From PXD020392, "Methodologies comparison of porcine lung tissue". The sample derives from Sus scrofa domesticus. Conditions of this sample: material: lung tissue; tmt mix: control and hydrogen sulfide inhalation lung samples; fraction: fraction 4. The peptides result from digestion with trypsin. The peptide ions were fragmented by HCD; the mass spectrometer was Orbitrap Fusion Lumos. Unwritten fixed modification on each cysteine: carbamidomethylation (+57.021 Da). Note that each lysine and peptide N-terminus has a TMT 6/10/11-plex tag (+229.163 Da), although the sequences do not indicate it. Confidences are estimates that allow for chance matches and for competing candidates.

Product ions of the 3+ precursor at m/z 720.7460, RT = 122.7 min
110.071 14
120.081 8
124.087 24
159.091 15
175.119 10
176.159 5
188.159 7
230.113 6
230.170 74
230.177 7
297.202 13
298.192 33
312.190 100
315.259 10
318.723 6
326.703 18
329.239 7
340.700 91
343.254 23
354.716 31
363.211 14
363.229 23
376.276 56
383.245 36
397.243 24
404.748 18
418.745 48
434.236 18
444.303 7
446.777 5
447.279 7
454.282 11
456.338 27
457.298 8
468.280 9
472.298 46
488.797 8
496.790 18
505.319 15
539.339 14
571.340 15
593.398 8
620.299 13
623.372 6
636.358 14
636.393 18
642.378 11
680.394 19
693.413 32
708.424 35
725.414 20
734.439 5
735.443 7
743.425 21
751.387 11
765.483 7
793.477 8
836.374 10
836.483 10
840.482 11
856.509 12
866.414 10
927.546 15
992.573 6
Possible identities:
1) LLHDQVGVTQFGPYK [confident]
Modified residues: only the fixed ones | Intensity explained: 37% | Bond coverage: 12 of 14 | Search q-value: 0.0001 | Precursor neutral mass: 2159.216 Da
Annotated peaks:
ion	m/z
immonium H	110.071
immonium F	120.081
cleaved tag	230.170
b3++	297.202
a1	315.259
b1	343.254
b4++	354.716
y1	376.276
b5++	418.745
b2	456.338
b6++	468.280
b7++	496.790
y2	539.339
b3	593.398
y3	636.393
y4	693.413
b4	708.424
b5	836.483
y5	840.482
b7	992.573